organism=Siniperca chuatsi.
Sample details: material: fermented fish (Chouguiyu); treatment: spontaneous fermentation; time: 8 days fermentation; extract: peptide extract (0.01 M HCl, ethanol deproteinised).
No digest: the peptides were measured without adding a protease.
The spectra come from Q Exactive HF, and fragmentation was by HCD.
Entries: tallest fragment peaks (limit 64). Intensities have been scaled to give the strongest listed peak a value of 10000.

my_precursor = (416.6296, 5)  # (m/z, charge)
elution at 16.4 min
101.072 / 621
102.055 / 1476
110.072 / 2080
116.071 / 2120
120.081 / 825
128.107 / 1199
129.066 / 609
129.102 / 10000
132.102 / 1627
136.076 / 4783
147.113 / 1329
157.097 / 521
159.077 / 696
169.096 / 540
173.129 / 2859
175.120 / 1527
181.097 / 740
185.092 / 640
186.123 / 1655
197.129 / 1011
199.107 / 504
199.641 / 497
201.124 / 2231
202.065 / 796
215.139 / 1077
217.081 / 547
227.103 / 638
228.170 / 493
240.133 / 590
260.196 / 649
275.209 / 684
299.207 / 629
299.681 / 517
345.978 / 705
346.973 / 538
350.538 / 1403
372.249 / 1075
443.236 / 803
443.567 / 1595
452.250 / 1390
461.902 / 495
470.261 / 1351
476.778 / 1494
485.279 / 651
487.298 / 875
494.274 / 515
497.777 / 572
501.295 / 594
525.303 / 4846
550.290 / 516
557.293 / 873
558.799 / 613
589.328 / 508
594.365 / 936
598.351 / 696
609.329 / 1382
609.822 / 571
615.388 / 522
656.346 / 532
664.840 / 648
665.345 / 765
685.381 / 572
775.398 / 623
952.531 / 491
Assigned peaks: 175.120 [y1] | 487.298 [y4] | 615.388 [y5] | 372.249 [y6^2] | 494.274 [y8^2] | 558.799 [y9^2] | 609.329 [y10^2] | 228.170 [b2] | 485.279 [y8-H2O^2] | 550.290 [y9-NH3^2] | 664.840 [y11-NH3^2] | 101.072 [immonium Q] | 102.055 [immonium E] | 136.076 [immonium Y] | 665.345 [y11-NH3^2 M+1]
Interpretation: VKELTYQTEEDKKNVVR
Confidence: almost certain, 99%
Other candidates: nothing close
Monoisotopic mass: 2078.1008 Da | Precursor error: +5.2 ppm | Intensity explained: 22% | Bond coverage: 8 of 16 | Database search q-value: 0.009 | Measured neutral mass: 2078.112 Da